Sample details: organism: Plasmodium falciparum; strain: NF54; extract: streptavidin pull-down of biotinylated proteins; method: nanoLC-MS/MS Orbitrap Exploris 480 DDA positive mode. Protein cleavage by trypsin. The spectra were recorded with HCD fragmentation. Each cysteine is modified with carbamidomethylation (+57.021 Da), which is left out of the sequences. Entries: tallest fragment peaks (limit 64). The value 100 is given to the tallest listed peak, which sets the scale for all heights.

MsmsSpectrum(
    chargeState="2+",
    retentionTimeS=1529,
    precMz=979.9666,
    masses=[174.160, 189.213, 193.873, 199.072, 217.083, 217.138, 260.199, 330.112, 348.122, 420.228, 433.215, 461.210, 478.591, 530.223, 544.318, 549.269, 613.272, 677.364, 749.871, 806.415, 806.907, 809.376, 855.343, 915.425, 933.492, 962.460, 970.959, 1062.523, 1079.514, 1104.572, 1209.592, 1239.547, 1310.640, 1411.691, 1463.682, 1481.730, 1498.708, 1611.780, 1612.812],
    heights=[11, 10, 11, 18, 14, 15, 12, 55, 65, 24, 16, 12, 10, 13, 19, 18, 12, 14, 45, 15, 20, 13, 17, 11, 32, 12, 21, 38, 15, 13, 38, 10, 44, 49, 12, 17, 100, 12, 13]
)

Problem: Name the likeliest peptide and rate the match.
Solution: ESMISTTFEQQKECLK
Estimated probability: 99%

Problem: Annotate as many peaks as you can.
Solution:
260.199 → y2
420.228 → y3
549.269 → y4
677.364 → y5
933.492 → y7
1062.523 → y8
1209.592 → y9
1310.640 → y10
1411.691 → y11
1498.708 → y12
749.871 → y12 2+
1611.780 → y13
806.415 → y13 2+
915.425 → y15 2+
217.083 → b2
348.122 → b3
461.210 → b4
199.072 → b2-H2O
330.112 → b3-H2O
530.223 → b5-H2O
433.215 → a4
970.959 → prec-H2O 2+

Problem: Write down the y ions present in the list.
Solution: y2, y3, y4, y5, y7, y8, y9, y10, y11, y12, y13 and y15.